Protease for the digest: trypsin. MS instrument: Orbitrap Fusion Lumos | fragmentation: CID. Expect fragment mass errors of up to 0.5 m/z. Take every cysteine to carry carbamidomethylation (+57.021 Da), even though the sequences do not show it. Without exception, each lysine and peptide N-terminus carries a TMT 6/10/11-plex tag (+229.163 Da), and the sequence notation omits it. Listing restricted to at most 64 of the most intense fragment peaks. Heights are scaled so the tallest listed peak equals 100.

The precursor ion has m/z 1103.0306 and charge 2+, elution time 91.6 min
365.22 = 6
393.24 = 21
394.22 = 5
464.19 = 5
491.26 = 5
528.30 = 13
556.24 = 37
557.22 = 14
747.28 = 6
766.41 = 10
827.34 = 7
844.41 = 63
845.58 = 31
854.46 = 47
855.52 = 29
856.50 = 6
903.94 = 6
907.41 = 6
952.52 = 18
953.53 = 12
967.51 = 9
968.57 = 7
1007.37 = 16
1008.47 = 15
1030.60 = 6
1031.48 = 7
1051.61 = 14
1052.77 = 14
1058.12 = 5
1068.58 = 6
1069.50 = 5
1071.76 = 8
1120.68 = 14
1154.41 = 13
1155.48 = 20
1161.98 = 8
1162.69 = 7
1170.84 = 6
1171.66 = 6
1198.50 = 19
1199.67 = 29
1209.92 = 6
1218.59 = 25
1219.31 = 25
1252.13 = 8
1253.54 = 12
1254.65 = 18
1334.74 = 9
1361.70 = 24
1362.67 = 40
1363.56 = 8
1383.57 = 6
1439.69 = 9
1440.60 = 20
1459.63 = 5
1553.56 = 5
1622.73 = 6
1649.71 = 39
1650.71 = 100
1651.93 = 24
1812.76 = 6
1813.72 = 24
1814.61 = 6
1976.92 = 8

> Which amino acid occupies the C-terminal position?
Arginine (R).

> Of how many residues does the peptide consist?
A total of 16 residues.

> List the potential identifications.
YYPLGEVFYPGPECER (confidence 99%)

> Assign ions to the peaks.
- a(1), 365.22
- b(1), 393.24
- b(1) 13C, 394.22
- y(3), 464.19
- a(2), 528.30
- b(2), 556.24
- b(2) 13C, 557.22
- y(6), 747.28
- b(4), 766.41
- y(7)-NH3, 827.34
- y(7), 844.41
- y(7) 13C, 845.58
- y(15)²⁺, 907.41
- b(6), 952.52
- b(6) 13C, 953.53
- y(8), 1007.37
- b(7), 1051.61
- y(9), 1154.41
- b(8), 1198.50
- y(10), 1253.54
- b(9), 1361.70
- y(12), 1439.69
- b(10)-H2O, 1440.60
- y(14), 1649.71
- y(15), 1812.76

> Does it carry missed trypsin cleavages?
None.

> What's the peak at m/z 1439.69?
Peak m/z 1439.69 -> y(12): the last 12 residues (GEVFYPGPECER), charge 1+.

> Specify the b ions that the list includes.
b1, b2, b4, b6, b7, b8 and b9.